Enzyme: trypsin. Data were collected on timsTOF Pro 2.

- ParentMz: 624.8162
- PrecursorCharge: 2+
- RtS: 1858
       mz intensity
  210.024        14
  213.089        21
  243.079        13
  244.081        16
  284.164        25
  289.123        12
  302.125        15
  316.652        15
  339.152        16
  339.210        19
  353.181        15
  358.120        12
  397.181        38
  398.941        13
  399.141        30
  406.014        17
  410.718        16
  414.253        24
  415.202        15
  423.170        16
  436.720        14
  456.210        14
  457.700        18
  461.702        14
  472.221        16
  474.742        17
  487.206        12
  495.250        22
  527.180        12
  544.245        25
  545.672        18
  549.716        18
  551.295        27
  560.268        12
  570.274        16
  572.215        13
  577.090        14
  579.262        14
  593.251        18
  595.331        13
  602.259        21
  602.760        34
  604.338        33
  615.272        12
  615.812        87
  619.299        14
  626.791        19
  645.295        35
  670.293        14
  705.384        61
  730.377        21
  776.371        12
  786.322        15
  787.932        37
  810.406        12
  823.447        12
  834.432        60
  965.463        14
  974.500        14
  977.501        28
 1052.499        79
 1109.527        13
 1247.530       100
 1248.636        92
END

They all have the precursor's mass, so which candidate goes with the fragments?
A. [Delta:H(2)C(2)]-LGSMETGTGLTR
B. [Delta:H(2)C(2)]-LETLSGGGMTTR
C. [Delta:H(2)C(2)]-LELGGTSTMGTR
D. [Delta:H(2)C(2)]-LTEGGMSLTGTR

Choice A ([Delta:H(2)C(2)]-LGSMETGTGLTR).

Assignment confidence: 0.85
Peak identities: 284.164 [b3], 415.202 [b4], 544.245 [b5], 604.338 [y6], 615.812 [precursor-H2O 2+], 645.295 [b6], 705.384 [y7], 834.432 [y8], 965.463 [y9], 1052.499 [y10], 1109.527 [y11]